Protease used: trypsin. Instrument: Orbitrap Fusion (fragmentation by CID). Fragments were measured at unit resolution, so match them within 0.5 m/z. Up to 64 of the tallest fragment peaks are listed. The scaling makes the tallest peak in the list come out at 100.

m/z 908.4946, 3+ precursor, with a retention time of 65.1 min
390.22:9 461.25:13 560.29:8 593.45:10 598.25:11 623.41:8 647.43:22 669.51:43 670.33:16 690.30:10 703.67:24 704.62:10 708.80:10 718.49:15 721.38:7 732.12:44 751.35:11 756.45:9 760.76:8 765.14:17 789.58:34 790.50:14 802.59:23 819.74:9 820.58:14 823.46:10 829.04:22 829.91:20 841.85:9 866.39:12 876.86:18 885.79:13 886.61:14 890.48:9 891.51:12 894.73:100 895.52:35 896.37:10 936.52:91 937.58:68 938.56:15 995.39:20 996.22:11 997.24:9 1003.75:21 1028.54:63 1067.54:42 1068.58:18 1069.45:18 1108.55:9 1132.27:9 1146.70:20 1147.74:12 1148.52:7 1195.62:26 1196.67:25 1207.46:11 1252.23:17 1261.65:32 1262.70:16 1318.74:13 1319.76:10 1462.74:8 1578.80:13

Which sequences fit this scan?
IAQERAPGLPIDGPLQYDAASVASVGK (high)

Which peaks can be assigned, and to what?
894.73 y18^2, 936.52 b9, 937.58 b9+i, 732.12 y15^2, 669.51 b6, 1067.54 y11, 789.58 y16^2 or y9, 1261.65 b12, 1195.62 y12, 703.67 y14^2, 647.43 y7, 829.04 b16^2, 1003.75 b19^2, 1146.70 b11, 1068.58 y11+i, 765.14 b15^2, 670.33 b6+i, 1262.70 b12+i, 718.49 y8, 1318.74 b13, 461.25 y5, 1147.74 b11+i, 598.25 b5 or y12^2, 823.46 b8, 1319.76 b13+i, 708.80 b14^2, 390.22 y4, 1132.27 b22^2, 560.29 y6, 1462.74 y15

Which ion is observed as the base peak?
The signal at m/z 894.73 is annotated y18^2: the last 18 residues (PIDGPLQYDAASVASVGK), charge 2+.

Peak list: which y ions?
y4, y5, y6, y7, y8, y11, y12, y14, y15 and y18.

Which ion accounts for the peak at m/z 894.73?
That peak, m/z 894.73, is y18^2: the last 18 residues (PIDGPLQYDAASVASVGK), charge 2+.

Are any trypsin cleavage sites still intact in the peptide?
Cleavage did not occur after R5; the total is 1.